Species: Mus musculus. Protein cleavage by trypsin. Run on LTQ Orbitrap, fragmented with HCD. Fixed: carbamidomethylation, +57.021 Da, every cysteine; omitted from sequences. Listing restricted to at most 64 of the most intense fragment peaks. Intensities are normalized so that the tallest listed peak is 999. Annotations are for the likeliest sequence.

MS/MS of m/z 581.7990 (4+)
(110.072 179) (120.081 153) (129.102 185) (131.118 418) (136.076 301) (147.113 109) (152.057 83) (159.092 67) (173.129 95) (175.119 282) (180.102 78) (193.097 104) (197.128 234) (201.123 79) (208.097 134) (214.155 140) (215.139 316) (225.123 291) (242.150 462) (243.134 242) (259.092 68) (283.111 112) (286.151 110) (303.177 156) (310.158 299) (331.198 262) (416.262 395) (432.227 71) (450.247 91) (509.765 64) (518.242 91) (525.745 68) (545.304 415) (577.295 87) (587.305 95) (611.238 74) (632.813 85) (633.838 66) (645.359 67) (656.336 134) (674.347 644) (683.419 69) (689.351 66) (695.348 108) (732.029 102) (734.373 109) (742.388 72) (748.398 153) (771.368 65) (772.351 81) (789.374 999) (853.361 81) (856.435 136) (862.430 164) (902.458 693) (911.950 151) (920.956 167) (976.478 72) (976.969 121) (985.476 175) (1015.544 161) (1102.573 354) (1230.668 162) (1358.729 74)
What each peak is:
H immonium	110.07
internal SI-CO	173.13
y1	175.12
internal SI	201.12
a2	214.16
internal LE-CO	215.14
b2-NH3	225.12
b2	242.15
internal LE	243.13
internal EE	259.09
y2-NH3	286.15
y2	303.18
y3	416.26
y4	545.30
prec-H2O^4	577.30
y5-H2O	656.34
y5	674.35
y12^2	748.40
y6-H2O	771.37
y6-NH3	772.35
y6	789.37
y14^2	856.44
y7	902.46
y15-H2O^2	911.95
y15^2	920.96
y16-H2O^2	976.48
y16-NH3^2	976.97
y16^2	985.48
y8	1015.54
y9	1102.57
y10	1230.67
y11	1358.73
Peptide call: LQLEETDHQKSILDEELQR [almost certain]
Mods: none
Calculated monoisotopic mass: 2323.1656 Da
Share of listed intensity explained: 65%
Bond coverage: 16 of 18
Source protein: Plectin (Plec, Q9QXS1)
Species: Mus musculus
Residues whose order the peaks leave open: L1-Q2, T6-D7